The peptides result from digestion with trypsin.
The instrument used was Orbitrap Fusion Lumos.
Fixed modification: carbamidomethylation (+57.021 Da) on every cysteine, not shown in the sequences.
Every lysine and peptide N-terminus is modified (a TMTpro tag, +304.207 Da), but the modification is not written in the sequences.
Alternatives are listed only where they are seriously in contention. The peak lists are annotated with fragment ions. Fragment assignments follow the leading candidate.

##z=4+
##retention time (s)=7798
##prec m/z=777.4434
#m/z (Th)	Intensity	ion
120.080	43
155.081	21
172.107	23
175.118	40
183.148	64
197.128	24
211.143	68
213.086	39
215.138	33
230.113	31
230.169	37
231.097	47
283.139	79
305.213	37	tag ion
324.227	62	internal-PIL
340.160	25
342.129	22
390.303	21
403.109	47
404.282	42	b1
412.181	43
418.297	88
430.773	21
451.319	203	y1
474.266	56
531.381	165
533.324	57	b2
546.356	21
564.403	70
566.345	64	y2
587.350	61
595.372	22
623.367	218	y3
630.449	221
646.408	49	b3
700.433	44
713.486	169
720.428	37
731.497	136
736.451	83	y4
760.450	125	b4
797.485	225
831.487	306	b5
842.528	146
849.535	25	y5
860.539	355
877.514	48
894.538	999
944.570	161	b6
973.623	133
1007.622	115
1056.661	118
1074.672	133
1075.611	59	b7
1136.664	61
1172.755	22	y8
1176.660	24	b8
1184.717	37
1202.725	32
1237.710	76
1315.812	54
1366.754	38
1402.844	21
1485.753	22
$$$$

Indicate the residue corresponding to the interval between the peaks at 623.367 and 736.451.
Gap 113.084: leucine or isoleucine (L/I), residue mass 113.084.

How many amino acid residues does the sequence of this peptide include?
23 residues long.

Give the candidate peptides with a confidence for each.
VELNALMTDETISNVPILILGN(deam)K (high)

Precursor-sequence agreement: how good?
The calculated value is m/z 777.4446, and the resulting error is -1.5 ppm.